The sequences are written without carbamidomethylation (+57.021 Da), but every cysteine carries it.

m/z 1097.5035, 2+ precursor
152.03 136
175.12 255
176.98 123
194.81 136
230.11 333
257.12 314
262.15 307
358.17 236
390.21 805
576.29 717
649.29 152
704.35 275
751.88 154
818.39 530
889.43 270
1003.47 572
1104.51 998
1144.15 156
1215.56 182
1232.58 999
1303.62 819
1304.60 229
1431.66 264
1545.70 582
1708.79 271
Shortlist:
  TQQQYNQAQTNANQWQSR - confident
Modified residues: none
Elemental formula: C90H136N32O33
Precursor mass error: -1.1 ppm
Intensity explained: 90%
Bonds covered: 16 of 17
Observed mass: 2192.992 Da
Order not shown by the fragments: T1-Q2
Annotation:
152.03 136 n/a
175.12 255 y1
176.98 123 n/a
194.81 136 n/a
230.11 333 b2
257.12 314 internal-QQ
262.15 307 y2
358.17 236 b3
390.21 805 y3
576.29 717 y4
649.29 152 b5
704.35 275 y5
751.88 154 n/a
818.39 530 y6
889.43 270 y7
1003.47 572 y8
1104.51 998 y9
1144.15 156 n/a
1215.56 182 y10-17
1232.58 999 y10
1303.62 819 y11
1304.60 229 n/a
1431.66 264 y12
1545.70 582 y13
1708.79 271 y14

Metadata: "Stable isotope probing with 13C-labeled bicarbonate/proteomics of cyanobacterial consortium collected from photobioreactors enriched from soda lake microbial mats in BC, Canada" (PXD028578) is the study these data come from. Protein digestion was performed with trypsin. Mass spectrometer: Q Exactive. Fragmentation method: HCD.